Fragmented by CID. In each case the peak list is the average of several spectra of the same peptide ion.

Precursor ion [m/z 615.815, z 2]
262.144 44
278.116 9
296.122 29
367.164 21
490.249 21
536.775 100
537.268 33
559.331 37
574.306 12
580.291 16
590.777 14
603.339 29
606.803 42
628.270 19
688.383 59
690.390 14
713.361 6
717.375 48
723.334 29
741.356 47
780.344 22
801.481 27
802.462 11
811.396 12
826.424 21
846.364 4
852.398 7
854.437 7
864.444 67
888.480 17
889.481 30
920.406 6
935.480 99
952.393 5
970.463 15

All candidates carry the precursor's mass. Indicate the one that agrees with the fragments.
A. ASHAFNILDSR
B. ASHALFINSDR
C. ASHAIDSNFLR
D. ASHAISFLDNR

It is A, ASHAFNILDSR. Compare the matched b and y ions: 12 for A, 6 for B, 5 for C and 5 for D.

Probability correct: 0.99
Peak annotations:
536.78	y9(2+)
935.48	y8
864.44	y7
717.38	y6
741.36	b7
262.14	y2
606.80	parent-H2O(2+)
537.27	y9(2+) M+1
723.33	b7-H2O
296.12	b3
603.34	y5
490.25	y4
367.16	b4
628.27	b6
580.29	y10(2+)
278.12	b3-H2O
854.44	b8
713.36	a7